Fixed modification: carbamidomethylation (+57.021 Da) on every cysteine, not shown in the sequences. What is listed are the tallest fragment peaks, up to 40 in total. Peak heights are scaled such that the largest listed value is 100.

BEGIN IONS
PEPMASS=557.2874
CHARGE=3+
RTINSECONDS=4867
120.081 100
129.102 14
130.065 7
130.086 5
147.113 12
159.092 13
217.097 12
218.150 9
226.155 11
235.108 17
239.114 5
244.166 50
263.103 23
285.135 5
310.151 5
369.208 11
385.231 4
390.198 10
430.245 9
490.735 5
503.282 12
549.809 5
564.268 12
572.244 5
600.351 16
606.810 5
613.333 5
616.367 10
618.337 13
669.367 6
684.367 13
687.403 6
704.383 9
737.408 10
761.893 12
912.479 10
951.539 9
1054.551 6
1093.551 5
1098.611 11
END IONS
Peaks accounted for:
  147.11 y1 +K
  244.17 y2 +P
  430.25 y3 +W
  600.35 y5 +GL
  737.41 y6 +H
  369.21 y6 2+
  951.54 y8 +TL
  1098.61 y9 +F
  549.81 y9 2+
  618.34 y10 2+ +H
  704.38 y12 2+ +AT
  761.89 y13 2+ +D
  263.10 b2 +FD
  572.24 b5 +ATH
  564.27 b10 2+
  129.10 y1-H2O
  130.09 y1-NH3
  226.16 y2-H2O
  235.11 a2
  239.11 internal TH
  285.14 internal HF
  310.15 internal ATH
  120.08 imm F
  159.09 imm W
First choice: FDATHFTLHGLWPK
P(correct): 0.99
Modifications: none
Molecular formula: C81H112N20O19
Precursor error: -0.5 ppm
Intensity explained: 75%
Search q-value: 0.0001
Measured neutral mass: 1668.840 Da

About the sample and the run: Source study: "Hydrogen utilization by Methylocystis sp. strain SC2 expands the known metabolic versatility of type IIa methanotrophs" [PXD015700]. Organism: Methylocystis hydrogenophila. Recorded for this sample: strain: SC2; material: cells. enzyme=trypsin. Acquisition was done on Q Exactive.